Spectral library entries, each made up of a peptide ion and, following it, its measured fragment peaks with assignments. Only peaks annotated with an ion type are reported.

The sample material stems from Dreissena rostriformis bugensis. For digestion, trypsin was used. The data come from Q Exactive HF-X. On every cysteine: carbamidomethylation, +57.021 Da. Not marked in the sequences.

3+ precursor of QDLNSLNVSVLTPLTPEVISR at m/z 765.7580
175.1187	73	y1+
183.1490	107	int PL-CO
200.1386	57	int LN-CO
201.1232	88	int SL
211.1444	140	int PL
214.1188	44	int NV
215.1392	89	int LT
228.1353	64	int LN
245.1266	48	y2-NH3+
294.1811	41	int LTP-H2O
312.1916	109	int LTP
350.7039	60	y6++
357.1725	41	b3+
401.2253	54	y7++
471.2199	50	b4+
474.3005	86	y4+
506.2943	67	y9++
541.2228	72	b5-NH3+
653.3254	72	b6-H2O+
671.3327	44	b6+
700.3978	443	y6+
768.3541	62	b7-NH3+
785.3774	86	b7+
801.4550	168	y7+
867.4219	94	b8-NH3+
914.5256	69	y8+
953.4619	106	b9-H2O+
1011.5855	999	y9+
1052.5349	56	b10-H2O+
1112.6210	180	y10+
1225.7203	67	y11+
Probability correct: 0.99

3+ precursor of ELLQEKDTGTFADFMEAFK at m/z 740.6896
101.0708	75	Q immonium
102.0553	46	a1+
120.0808	999	F immonium
129.1024	225	y1-H2O+
130.0859	51	y1-NH3+
147.1132	129	y1+
191.1180	73	int FA-CO
199.1800	78	int LL-CO
215.1389	449	a2+
219.1130	67	int FA
225.1235	77	b2-H2O+
227.1747	52	int LL
230.1131	39	int QE-CO
235.1075	49	int DF-CO
240.1331	48	int EK-H2O
242.1505	145	int LQ
243.1331	314	b2+
258.1089	64	int QE
258.1440	43	int EK
261.0900	47	int ME
263.1031	44	int DF
294.1812	155	y2+
332.1281	77	int MEA
334.1401	100	int FAD
338.2066	65	b3-H2O+
356.2171	46	b3+
365.2186	183	y3+
371.1927	42	int LQE
466.2674	38	b4-H2O+
494.2600	104	y4+
625.3008	168	y5+
772.3680	197	y6+
838.4218	73	b7-H2O+
887.3951	333	y7+
958.4293	340	y8+
1014.5078	47	b9+
1097.5413	48	b10-H2O+
1105.4994	94	y9+
Probability correct: 0.99

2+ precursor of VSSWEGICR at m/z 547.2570
102.0551	145	E immonium
133.0423	91	C(cam) immonium
143.1179	426	int GI-CO
158.0915	96	y1-NH3+
159.0916	440	W immonium
159.1129	361	a2+
169.0972	180	b2-H2O+
171.1132	236	int GI
175.1190	483	y1+
187.1068	352	b2+
246.1237	250	int SW-CO
256.1316	144	b3-H2O+
274.1187	207	int SW
318.1255	153	y2-NH3+
335.1475	185	y2+
402.1763	109	y6-NH3++
505.2544	987	y4+
616.2812	93	y5-H2O+
634.2972	999	y5+
820.3726	401	y6+
907.4103	778	y7+
976.4227	95	y8-H2O+
994.4392	627	y8+
Probability correct: 0.99